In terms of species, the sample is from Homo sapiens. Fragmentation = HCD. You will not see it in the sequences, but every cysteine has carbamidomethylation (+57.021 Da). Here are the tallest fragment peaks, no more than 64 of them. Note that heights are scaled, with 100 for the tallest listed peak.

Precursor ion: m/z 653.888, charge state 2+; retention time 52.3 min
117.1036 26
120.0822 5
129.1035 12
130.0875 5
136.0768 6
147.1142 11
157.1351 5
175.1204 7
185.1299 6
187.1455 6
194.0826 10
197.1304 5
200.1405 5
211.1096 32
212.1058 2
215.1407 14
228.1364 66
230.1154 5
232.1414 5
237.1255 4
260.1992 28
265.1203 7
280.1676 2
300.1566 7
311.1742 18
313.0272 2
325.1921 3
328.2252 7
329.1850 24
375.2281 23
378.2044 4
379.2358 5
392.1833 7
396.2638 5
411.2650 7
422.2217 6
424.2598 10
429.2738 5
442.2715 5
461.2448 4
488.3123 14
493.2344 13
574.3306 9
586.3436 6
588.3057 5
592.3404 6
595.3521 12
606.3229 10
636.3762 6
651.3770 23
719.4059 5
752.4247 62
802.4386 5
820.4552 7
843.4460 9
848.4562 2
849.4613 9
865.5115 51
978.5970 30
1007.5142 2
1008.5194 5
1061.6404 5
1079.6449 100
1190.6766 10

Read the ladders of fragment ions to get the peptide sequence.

The 2+ precursor ion, m/z 653.888, has neutral mass 1305.761 Da.

Take water plus a proton (19.018) as the start and read the y series from the C-terminus:
y1 147.1142: +128.0964 = K
y2 260.1992: +113.0850 = L/I
y3 375.2281: +115.0289 = D
y4 488.3123: +113.0842 = L/I
y5 651.3770: +163.0647 = Y
y6 752.4247: +101.0477 = T
y7 865.5115: +113.0868 = L/I
y8 978.5970: +113.0855 = L/I
y9 1079.6449: +101.0479 = T
Last y -> MH+ (whole peptide): 227.12 = a gap that could be A + R, or L/I + N, or Q + V

b series, reading in from the N-terminus, initial value a proton (1.007):
b2 228.1364: +227.1291 = a gap that could be A + R, or L/I + N, or Q + V
b3 329.1850: +101.0486 = T
b4 442.2715: +113.0865 = L/I

Result: {227.1291}TLLTYLDLK, incomplete where a mass is shown. L is written for L/I.

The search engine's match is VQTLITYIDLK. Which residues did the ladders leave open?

227.1291 = VQ (calculated 227.127)
Its calculated mass is 1305.754 Da, and the precursor gives 1305.761.

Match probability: 0.99
Explained peaks: 129.1035 is y(1)-H2O, 130.0875 is y(1)-NH3, 136.0768 is imm Y, 147.1142 is y(1), 187.1455 is TL-CO internal, 197.1304 is TL-H2O internal, 200.1405 is a(2), 211.1096 is b(2)-NH3, 212.1058 is QT-H2O internal, 215.1407 is TL internal, 228.1364 is b(2), 230.1154 is QT internal, 237.1255 is TY-CO internal, 260.1992 is y(2), 265.1203 is TY internal, 311.1742 is b(3)-H2O, 328.2252 is TLI internal, 329.1850 is b(3), 375.2281 is y(3), 378.2044 is ITY internal, 392.1833 is YID internal, 424.2598 is b(4)-H2O, 429.2738 is TLIT internal, 442.2715 is b(4), 488.3123 is y(4), 493.2344 is TYID internal, 595.3521 is y(10)-H2O^2, 651.3770 is y(5), 752.4247 is y(6), 802.4386 is b(7)-NH3, 865.5115 is y(7), 978.5970 is y(8), 1061.6404 is y(9)-H2O, 1079.6449 is y(9), 1190.6766 is y(10)-NH3